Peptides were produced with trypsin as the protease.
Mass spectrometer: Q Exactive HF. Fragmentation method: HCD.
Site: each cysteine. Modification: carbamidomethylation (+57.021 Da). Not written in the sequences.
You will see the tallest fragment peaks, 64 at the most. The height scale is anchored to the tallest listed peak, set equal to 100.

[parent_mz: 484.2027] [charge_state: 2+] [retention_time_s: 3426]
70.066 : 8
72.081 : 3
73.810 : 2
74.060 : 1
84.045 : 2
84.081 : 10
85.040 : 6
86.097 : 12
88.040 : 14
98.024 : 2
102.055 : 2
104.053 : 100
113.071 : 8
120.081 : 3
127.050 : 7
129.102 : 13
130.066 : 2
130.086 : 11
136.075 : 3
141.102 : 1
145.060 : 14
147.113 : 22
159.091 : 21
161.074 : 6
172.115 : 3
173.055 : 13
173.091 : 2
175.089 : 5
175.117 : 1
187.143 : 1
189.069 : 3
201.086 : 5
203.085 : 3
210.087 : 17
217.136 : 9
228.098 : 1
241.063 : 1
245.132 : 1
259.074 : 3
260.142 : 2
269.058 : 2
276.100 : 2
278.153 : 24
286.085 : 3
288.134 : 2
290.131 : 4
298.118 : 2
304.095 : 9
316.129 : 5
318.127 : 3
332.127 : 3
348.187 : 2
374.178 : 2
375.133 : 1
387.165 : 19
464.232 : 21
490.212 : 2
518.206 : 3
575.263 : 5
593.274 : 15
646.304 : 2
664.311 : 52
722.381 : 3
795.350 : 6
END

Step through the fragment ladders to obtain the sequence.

Given a precursor m/z of 484.2027 and a charge of 2+, the neutral mass equals 966.391 Da.

y series | from C-terminus | start H2O + H+ (19.018):
y1 147.113: +128.095 = K
y2 278.153: +131.040 = M
y3 464.232: +186.079 = W
y4 593.274: +129.042 = E
y5 664.311: +71.037 = A
y6 795.350: +131.039 = M
Taking the last y ion from MH+ leaves 172.05 = a mass that would fit D + G

The b ions, taken from the N-terminus, build up from a proton (1.007):
b2 173.055: +172.048 = a mass that would fit D + G
b3 304.095: +131.040 = M
b4 375.133: +71.038 = A

Together the steps give (172.048 Da)MAEWMK, with each open stretch written as its mass.

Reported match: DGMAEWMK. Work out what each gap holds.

172.048 Da is DG, whose residues add up to 172.048.
Whole peptide: calculated 966.394 Da, measured 966.391.

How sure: 99%
Fragment matches:
imm E-H2O	84.05
imm K-NH3	84.08
a1	88.04
imm E	102.06
imm M	104.05
y1-H2O	129.10
y1-NH3	130.09
a2	145.06
y1	147.11
imm W	159.09
GM-CO internal	161.07
b2	173.06
AE-CO internal	173.09
MA-CO internal	175.09
GM internal	189.07
AE internal	201.09
MA internal	203.09
y2-H2O	260.14
a3	276.10
y2	278.15
b3-H2O	286.09
y4-H2O 2+	288.13
WM-CO internal	290.13
EW-H2O internal	298.12
b3	304.10
EW internal	316.13
WM internal	318.13
MAE internal	332.13
b4	375.13
AEW internal	387.17
y3	464.23
MAEW internal	518.21
y4-H2O	575.26
y4	593.27
y5-H2O	646.30
y5	664.31
y6	795.35